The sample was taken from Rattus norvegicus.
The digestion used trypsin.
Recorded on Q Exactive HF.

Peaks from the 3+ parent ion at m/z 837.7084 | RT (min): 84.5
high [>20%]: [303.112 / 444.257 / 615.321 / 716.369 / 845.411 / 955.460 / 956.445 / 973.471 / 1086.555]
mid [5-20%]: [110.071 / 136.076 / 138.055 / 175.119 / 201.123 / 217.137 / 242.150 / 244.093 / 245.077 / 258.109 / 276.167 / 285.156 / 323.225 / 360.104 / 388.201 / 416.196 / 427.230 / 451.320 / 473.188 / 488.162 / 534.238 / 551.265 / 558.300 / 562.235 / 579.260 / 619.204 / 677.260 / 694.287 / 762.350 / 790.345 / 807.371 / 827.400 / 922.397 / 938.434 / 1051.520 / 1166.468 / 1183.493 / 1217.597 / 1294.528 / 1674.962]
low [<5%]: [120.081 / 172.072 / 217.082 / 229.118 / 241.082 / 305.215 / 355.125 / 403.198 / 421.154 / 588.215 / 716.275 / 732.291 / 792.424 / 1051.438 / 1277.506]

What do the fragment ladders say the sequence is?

The precursor's neutral mass is 2510.103 Da, given m/z 837.7084 and charge 3+.

y ladder, starting at 19.018 for water plus a proton, read from the C-terminus:
y1 175.119: +156.101 = R
y2 276.167: +101.048 = T
y4 444.257: +168.090 = a gap that may be A + P (this step gives no order)
y5 558.300: +114.043 = N
y6 615.321: +57.021 = G
y7 716.369: +101.048 = T
y8 845.411: +129.042 = E
y9 973.471: +128.060 = Q
y10 1086.555: +113.084 = L/I
y11 1217.597: +131.042 = M
Beyond the last y ion, up to the whole peptide (MH+): 1293.51 = an unread stretch

Stepping through the b ions from the N-terminus, beginning from a proton (1.007):
b? 303.112: +302.105 = an unread stretch
b? 416.196: +113.084 = L/I
b? 579.260: +163.064 = Y
b? 694.287: +115.027 = D
b? 807.371: +113.084 = L/I
b? 922.397: +115.026 = D
b? 1051.438: +129.041 = E
b? 1166.468: +115.030 = D
b? 1294.528: +128.060 = Q

These singly charged ions give only part of the sequence: (302.105 Da)LYDLDEDQMLQETGN(168.090 Da)TR. L stands for leucine or isoleucine, which have the same mass.

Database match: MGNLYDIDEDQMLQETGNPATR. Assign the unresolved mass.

The gap of 302.105 is MGN, calculated 302.105.
The gap of 168.090 is PA, calculated 168.090.
Peptide mass: 2510.105 Da (calculated).

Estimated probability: 99%
Fragment assignments:
m/z 136.076: imm. Y
m/z 172.072: internal-GN
m/z 175.119: y1
m/z 201.123: internal-DI-CO
m/z 217.082: internal-DE-CO
m/z 229.118: internal-DI
m/z 242.150: internal-LQ
m/z 244.093: internal-DQ
m/z 245.077: internal-DE
m/z 258.109: internal-QE
m/z 276.167: y2
m/z 285.156: internal-GNL
m/z 303.112: b3
m/z 360.104: internal-DED
m/z 388.201: a4
m/z 416.196: b4
m/z 427.230: y4-NH3
m/z 444.257: y4
m/z 473.188: internal-DIDE
m/z 488.162: internal-DEDQ
m/z 551.265: a5
m/z 558.300: y5
m/z 562.235: b5-NH3
m/z 579.260: b5
m/z 615.321: y6
m/z 677.260: b6-NH3
m/z 694.287: b6
m/z 716.369: y7
m/z 790.345: b7-NH3
m/z 807.371: b7
m/z 827.400: y8-H2O
m/z 845.411: y8
m/z 922.397: b8
m/z 955.460: y9-H2O
m/z 956.445: y9-NH3
m/z 973.471: y9
m/z 1051.438: b9
m/z 1086.555: y10
m/z 1166.468: b10
m/z 1217.597: y11
m/z 1277.506: b11-NH3
m/z 1294.528: b11